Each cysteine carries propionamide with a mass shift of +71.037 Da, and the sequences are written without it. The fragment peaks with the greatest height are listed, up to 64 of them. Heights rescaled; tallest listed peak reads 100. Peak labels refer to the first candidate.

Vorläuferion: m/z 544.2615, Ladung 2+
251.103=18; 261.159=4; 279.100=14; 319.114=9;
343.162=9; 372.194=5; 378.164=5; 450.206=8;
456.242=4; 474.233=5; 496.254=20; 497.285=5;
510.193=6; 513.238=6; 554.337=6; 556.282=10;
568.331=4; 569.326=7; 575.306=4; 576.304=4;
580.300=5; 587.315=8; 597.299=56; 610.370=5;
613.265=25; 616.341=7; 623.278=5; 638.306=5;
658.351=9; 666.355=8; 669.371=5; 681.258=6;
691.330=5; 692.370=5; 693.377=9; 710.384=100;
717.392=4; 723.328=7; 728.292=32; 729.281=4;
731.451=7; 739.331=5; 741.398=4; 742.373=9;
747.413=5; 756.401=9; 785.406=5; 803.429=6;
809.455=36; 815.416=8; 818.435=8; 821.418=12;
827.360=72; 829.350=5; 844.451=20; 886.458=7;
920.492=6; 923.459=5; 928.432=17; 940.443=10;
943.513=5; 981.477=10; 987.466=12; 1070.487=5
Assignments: {"b_2": 261.16, "internal VDY": 378.16, "y_3": 450.21, "y_4": 613.27, "y_5": 728.29, "y_6": 827.36, "y_7": 940.44}
Sequence: FIVDYCEK
Estimated probability: 0.99
Other candidates: none in contention
Modifications: only the fixed ones | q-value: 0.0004 | Protein's organism: Homo sapiens

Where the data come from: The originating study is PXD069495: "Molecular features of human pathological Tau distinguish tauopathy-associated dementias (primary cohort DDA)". In terms of species, the sample is from Homo sapiens. Recorded for this sample: material: cerebral cortex; clinical group: chronic traumatic encephalopathy; extract: sarkosyl-insoluble fraction. Digestion enzyme: trypsin. The peptides were measured on timsTOF Pro.